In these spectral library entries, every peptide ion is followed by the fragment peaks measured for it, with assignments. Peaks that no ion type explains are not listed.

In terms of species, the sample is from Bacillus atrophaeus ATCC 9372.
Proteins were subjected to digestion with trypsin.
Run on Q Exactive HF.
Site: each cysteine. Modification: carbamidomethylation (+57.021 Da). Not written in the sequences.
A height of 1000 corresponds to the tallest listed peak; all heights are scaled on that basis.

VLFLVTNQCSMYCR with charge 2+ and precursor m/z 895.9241
x=136.075 y=148 imm(Y)
x=185.165 y=313 a2
x=213.159 y=527 b2
x=233.166 y=172 int. LF-CO
x=261.159 y=227 int. LF
x=360.228 y=515 b3
x=374.244 y=128 int. LFL
x=445.314 y=168 a4
x=473.312 y=158 b4
x=498.213 y=206 y3
x=629.248 y=109 y4
x=716.276 y=127 y5
x=876.322 y=218 y6
x=1004.368 y=224 y7
x=1118.415 y=250 y8
x=1202.434 y=141 y9-NH3
x=1219.466 y=1000 y9
x=1318.527 y=565 y10
x=1431.610 y=271 y11
ID confidence: 0.99